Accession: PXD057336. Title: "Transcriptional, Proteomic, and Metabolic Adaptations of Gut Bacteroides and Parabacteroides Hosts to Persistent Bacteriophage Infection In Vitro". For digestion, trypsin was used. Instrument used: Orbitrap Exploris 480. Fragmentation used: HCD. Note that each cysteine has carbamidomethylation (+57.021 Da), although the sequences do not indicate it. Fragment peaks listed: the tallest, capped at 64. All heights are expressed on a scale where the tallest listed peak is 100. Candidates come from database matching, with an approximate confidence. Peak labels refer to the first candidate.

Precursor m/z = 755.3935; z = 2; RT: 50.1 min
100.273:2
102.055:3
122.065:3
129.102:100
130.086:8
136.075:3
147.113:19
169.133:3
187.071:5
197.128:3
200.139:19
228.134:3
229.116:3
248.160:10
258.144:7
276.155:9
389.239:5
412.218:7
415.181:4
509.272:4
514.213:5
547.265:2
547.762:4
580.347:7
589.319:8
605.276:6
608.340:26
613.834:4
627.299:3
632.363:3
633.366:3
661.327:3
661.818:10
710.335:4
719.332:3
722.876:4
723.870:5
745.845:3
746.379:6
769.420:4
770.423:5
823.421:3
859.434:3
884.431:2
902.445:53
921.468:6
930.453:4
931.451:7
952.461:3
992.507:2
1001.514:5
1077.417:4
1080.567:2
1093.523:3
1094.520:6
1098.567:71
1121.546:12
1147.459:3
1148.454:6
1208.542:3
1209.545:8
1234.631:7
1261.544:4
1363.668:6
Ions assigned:
mz,ion
147.113,y1 +K
276.155,y2 +E
389.239,y3 +I
589.319,y5 +AE
902.445,y8 +PTD
1001.514,y9 +V
1098.567,y10 +P
613.834,y11^2 +K
412.218,b4
509.272,b5 +P
608.340,b6 +V
921.468,b9 +PTD
992.507,b10 +A
1121.546,b11 +E
1234.631,b12 +I
1363.668,b13 +E
129.102,y1-H2O
130.086,y1-NH3
258.144,y2-H2O
884.431,y8-H2O
580.347,a6
169.133,PV-CO internal
187.071,DA internal
197.128,PV internal
200.139,AK internal
514.213,PTDAE internal
627.299,PTDAEI internal
102.055,immonium E
Proposed peptide: [Gln->pyro-Glu]-QTAKPVPTDAEIEK
Confidence: 99%
Modifications: cyclisation to pyroglutamate on the N-terminus
Calculated monoisotopic mass: 1508.7722 Da
Share of listed intensity explained: 73%
Bond coverage: 9 of 13
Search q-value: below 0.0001